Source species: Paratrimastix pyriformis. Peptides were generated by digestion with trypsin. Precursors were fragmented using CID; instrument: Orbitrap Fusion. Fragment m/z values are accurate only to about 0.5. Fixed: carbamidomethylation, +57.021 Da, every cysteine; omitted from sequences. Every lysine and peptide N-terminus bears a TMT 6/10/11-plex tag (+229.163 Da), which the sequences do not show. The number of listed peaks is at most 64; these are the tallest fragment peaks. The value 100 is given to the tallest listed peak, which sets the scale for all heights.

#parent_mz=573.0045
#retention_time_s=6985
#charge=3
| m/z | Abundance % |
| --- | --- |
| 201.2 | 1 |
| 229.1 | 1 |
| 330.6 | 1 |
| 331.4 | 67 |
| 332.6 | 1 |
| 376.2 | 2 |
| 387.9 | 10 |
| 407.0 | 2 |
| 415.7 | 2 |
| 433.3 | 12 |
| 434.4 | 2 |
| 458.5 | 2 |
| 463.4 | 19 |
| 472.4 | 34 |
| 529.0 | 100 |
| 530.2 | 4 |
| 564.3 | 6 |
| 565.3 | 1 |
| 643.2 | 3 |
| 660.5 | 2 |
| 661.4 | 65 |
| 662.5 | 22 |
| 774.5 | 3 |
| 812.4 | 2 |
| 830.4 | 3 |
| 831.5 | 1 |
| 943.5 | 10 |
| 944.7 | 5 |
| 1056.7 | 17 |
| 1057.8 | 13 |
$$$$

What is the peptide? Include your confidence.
{"QEIETIIPMGK": "very high, 99%"}

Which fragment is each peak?
331.4 -> y4²⁺; 376.2 -> y1; 387.9 -> y5²⁺; 433.3 -> y2; 434.4 -> y2 isotope; 463.4 -> b6-H2O²⁺; 472.4 -> b6²⁺; 529.0 -> b7²⁺; 564.3 -> y3; 565.3 -> y3 isotope; 661.4 -> y4; 662.5 -> y4 isotope; 774.5 -> y5; 830.4 -> b5; 831.5 -> b5 isotope; 943.5 -> b6; 944.7 -> b6 isotope; 1056.7 -> b7; 1057.8 -> b7 isotope

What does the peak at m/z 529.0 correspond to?
m/z 529.0 = b7²⁺; the first 7 residues (QEIETII), charge 2+.

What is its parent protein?
ornithine decarboxylase (PAPYR_3716, A0ABQ8UPN6), residues 311 to 321.